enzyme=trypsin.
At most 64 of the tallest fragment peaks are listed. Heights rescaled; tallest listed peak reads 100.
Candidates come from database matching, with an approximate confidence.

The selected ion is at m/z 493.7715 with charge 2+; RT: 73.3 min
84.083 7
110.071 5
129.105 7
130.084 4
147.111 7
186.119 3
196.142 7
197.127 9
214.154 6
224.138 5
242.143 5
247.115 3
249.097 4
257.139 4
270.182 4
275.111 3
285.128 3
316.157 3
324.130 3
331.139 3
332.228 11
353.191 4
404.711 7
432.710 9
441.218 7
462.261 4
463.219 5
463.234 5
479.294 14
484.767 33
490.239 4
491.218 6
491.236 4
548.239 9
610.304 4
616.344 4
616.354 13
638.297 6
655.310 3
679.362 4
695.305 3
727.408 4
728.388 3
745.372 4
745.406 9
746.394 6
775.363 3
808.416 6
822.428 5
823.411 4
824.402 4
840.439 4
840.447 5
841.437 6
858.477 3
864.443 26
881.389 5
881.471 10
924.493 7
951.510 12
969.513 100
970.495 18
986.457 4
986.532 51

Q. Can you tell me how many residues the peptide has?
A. It has 7 residues.

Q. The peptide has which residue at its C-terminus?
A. Lysine (K).

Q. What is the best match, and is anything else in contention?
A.
1. QLEHFK(cam)K, very likely

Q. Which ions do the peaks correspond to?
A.
110.071: Imm-H
130.084: y1-NH3
147.111: y1
214.154: a2
224.138: b2-H2O
332.228: y2
462.261: y3-NH3
479.294: y3
484.767: p-H2O^2
490.239: b4-H2O
491.218: b4-NH3
616.354: y4
638.297: b5-NH3
655.310: b5
745.406: y5
822.428: b6-H2O
823.411: b6-NH3
840.439: b6
841.437: y6-NH3
858.477: y6
986.532: p

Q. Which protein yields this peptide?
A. Catalase (katA, P77872, Helicobacter pylori), residues 464 to 470.

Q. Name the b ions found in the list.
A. b5 and b6.

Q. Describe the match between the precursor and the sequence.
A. Error -6.1 ppm vs. calculated m/z 493.7745.

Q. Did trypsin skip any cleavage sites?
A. The peptide contains none.